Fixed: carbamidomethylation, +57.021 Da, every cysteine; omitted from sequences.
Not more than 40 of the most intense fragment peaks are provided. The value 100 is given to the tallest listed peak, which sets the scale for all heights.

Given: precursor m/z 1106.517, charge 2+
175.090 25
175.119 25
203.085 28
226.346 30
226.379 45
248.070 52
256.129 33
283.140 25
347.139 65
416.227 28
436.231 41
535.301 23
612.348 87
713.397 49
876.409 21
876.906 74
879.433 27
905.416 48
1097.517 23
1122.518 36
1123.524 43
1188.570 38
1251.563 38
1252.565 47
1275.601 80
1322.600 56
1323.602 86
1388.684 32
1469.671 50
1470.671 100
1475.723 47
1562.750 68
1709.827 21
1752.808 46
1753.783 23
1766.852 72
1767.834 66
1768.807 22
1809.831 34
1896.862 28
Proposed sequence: SCVVGFSSLSSCEVTPVGSPR, 0.99
Chemical formula: C92H150N26O33S2; Monoisotopic mass: 2211.0300 Da; Share of listed intensity explained: 38%; Bond coverage: 13 of 20; Source protein: Keratin, type II cytoskeletal 80 (KRT80, Q6KB66); Species: Homo sapiens
Interpreted peaks: 175.12: y1; 248.07: b2; 347.14: b3; 416.23: y4; 612.35: y6; 713.40: y7; 1097.52: prec-H2O^2+; 1188.57: y11; 1275.60: y12; 1388.68: y13; 1475.72: y14; 1562.75: y15; 1709.83: y16; 1766.85: y17

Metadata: The sample under study is from Homo sapiens. The sample: strain: MCF7; material: cells; extract: pan-14-3-3 immunoprecipitation. Peptides were generated by digestion with trypsin. Fragmentation was carried out by HCD, with Orbitrap Exploris 480 as the instrument.